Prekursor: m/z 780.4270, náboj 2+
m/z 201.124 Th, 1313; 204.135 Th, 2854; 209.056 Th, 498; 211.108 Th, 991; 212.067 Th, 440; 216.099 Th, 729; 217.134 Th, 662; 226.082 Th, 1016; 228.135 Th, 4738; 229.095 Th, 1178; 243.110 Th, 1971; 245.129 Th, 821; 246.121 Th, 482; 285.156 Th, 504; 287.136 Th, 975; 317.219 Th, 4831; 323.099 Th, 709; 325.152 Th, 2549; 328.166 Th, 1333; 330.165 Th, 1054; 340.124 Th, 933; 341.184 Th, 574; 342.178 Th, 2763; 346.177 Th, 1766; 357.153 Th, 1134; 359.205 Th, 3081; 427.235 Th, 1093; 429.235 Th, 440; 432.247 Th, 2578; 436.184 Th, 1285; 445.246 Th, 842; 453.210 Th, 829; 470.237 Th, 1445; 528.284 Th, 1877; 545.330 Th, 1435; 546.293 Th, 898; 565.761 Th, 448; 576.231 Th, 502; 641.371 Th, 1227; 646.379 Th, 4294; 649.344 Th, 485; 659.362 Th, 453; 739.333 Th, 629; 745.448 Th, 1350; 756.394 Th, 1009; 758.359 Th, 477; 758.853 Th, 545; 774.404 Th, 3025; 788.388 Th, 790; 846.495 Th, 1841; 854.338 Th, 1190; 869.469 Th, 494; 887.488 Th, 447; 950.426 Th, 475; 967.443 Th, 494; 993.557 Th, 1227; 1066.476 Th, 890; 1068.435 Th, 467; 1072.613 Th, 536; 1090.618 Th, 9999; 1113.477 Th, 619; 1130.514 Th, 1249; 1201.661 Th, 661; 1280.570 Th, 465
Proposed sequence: no reliable match

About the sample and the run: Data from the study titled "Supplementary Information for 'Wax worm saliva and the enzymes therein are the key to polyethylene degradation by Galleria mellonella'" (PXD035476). Sample organism: Galleria mellonella. Conditions of this sample: material: saliva; time: larva; medium: beeswax. Proteins were cut into peptides with trypsin. The instrument was Q Exactive HF.